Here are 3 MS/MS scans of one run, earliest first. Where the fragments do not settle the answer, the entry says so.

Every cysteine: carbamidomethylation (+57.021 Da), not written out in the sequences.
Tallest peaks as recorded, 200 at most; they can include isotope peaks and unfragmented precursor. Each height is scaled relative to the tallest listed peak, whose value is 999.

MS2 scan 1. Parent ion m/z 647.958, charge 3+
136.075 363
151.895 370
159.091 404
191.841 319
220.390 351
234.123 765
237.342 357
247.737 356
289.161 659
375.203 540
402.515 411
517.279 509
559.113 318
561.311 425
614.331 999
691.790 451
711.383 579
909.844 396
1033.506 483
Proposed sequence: SSCLHDGSWSNPPPLCK
Confidence in the match: 60%
Runners-up: none found
Measured neutral mass: 1940.852 Da
Ions assigned: 159.091: imm. W, 517.279: y4, 614.331: y5, 711.383: y6

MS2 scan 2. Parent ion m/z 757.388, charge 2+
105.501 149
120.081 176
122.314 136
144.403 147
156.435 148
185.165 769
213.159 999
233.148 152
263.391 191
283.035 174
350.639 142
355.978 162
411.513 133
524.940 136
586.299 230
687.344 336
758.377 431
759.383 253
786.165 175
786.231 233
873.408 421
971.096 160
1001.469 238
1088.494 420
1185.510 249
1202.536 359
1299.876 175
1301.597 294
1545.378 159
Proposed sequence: VLVNSQDATFTYR
Confidence in the match: 99%
Runners-up: none found
Elemental formula: C67H104N18O22; Cleavages seen: 7 of 12; Protein's organism: Sparus aurata; Measured neutral mass: 1512.761 Da
Ions assigned: 120.081: imm. F, 185.165: a2, 213.159: b2, 586.299: y4, 687.344: y5, 873.408: y7, 1001.469: y8, 1088.494: y9, 1185.510: y10-NH3, 1202.536: y10, 1301.597: y11

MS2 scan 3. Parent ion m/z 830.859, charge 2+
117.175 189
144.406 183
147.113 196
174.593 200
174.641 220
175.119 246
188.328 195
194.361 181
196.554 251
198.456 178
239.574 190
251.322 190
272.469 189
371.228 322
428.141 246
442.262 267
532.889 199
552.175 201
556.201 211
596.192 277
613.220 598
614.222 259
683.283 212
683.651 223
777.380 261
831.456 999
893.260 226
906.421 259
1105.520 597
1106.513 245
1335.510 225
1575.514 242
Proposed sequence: [Gln->pyro-Glu]-QSDNQGAAEEMEQLK
Confidence in the match: 90%
Runners-up: none found
Elemental formula: C66H105N19O29S; Cleavages seen: 6 of 14; Protein's organism: Sparus aurata; Measured neutral mass: 1659.703 Da
Ions assigned: 147.113: y1, 371.228: y3-NH3, 428.141: b4, 556.201: b5, 596.192: b6-NH3, 613.220: b6, 614.222: b6 M+1, 777.380: y6, 906.421: y7, 1105.520: y10, 1106.513: y10 M+1

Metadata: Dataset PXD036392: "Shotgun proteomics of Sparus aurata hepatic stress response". Species sampled: Sparus aurata. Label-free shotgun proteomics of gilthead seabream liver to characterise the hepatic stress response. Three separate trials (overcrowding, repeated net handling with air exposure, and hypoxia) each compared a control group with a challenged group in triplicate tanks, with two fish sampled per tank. Conditions of this sample: material: liver; trial: net handling; time: 45 days. Protease: trypsin. Run on Q Exactive.